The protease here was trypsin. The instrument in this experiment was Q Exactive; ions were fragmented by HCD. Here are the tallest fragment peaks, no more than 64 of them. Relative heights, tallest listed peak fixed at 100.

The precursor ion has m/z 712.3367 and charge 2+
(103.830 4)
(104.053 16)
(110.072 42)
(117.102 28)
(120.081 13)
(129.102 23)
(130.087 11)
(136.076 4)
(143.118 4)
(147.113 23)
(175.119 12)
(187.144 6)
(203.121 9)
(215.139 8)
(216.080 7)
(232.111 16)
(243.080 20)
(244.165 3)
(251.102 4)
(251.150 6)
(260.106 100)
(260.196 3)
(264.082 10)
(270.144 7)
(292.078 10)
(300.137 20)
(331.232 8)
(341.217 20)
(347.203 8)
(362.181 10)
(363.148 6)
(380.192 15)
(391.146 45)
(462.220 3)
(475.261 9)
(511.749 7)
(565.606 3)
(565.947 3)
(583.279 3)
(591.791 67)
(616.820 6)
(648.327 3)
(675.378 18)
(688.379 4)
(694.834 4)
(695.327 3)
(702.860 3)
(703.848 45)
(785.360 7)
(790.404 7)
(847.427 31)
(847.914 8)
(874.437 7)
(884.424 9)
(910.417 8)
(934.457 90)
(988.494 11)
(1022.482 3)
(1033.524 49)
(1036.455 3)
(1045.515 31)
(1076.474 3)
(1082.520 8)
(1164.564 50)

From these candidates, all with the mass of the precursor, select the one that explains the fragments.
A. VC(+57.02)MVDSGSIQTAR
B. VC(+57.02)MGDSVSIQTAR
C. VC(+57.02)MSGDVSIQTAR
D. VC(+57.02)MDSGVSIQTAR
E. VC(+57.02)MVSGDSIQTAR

Select E (VC(+57.02)MVSGDSIQTAR). For the b and y ions, the match counts are 9 for A, 8 for B, 8 for C, 8 for D and 11 for E.

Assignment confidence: near certain, 99%
Explained peaks:
260.106 b2
934.457 y9
1164.564 y11
1033.524 y10
391.146 b3
847.427 y8
675.378 y6
104.053 imm M
232.111 a2
175.119 y1
264.082 C(+57.02)M-CO internal
292.078 C(+57.02)M internal
475.261 y4
347.203 y3
790.404 y7
363.148 a3